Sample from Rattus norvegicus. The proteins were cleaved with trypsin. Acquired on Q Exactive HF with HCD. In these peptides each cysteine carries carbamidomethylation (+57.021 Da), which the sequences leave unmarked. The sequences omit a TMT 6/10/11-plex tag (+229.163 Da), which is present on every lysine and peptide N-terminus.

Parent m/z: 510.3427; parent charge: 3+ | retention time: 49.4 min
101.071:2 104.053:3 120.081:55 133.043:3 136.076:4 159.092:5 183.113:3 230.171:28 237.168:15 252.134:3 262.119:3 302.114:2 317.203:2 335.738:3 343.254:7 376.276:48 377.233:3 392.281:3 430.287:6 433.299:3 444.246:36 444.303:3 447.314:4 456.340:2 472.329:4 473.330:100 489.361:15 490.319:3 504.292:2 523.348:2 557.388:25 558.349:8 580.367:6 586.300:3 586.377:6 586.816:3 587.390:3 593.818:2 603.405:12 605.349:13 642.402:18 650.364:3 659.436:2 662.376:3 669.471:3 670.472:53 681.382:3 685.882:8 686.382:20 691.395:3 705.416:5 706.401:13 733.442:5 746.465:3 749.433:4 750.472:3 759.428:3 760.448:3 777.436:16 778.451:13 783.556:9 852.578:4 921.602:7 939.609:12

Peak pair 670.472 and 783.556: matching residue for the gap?
Between the peaks lies a gap of 113.084, matching leucine or isoleucine (L/I), for which the residue mass is 113.084.

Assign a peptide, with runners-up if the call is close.
TLLLLSSVPK
Match probability: 98%
Also possible: n/a

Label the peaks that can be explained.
{"376.28": "y1 +K", "473.33": "y2 +P", "237.17": "y2++", "659.44": "y4 +SV", "746.47": "y5 +S", "444.30": "b2 +TL", "557.39": "b3 +L", "670.47": "b4 +L", "783.56": "b5 +L", "642.40": "y4-NH3", "852.58": "b6-H2O", "939.61": "b7-H2O", "230.17": "intact tag"}

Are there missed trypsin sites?
None were missed.